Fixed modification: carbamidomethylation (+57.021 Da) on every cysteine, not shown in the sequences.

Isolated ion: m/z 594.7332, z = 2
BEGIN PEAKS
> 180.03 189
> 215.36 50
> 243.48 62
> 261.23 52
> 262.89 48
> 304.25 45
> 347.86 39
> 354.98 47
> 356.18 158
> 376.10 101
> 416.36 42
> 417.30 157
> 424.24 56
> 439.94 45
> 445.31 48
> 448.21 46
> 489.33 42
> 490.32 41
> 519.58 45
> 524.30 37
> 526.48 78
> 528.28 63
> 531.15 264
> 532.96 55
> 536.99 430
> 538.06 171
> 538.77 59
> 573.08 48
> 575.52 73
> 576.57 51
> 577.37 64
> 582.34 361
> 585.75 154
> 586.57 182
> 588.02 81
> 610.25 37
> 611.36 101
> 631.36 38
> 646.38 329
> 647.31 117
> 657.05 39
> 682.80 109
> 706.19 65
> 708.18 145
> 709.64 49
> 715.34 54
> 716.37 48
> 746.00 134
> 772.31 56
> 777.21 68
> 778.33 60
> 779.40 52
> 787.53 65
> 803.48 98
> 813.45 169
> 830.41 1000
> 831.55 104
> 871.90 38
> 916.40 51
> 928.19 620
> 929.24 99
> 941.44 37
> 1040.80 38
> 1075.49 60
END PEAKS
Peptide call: IM[Oxidation]DS[Phospho]NDLER 0.99
Modified residues: oxidation on M2 and phosphorylation on S4 | Precursor error: -0.9 ppm | Explained intensity: 45% | Bond coverage: 6 of 8 | Order not shown by the fragments: N5-D6, E8-R9
Fragment annotation:
304.25  y2
417.30  y3
646.38  y5
813.45  y6
928.19  y7
1075.49  y8
261.23  b2
376.10  b3
772.31  b6
715.34  y6-H3PO4
830.41  y7-H3PO4
445.31  b4-H3PO4
787.53  b7-H3PO4
916.40  b8-H3PO4
585.75  precursor-H2O++
647.31  y5 iso1
831.55  y7-H3PO4 iso1
929.24  y7 iso1

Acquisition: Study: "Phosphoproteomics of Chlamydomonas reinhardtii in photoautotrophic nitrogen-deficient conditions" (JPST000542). The sample: organism: Chlamydomonas reinhardtii; material: cells; genotype: wild type; medium: photoautotrophic, nitrogen-deficient, air with 5% CO2. Enzyme used for proteolysis: trypsin. These spectra were measured on LTQ Orbitrap. Fragments were measured at unit resolution, so match them within 0.5 m/z.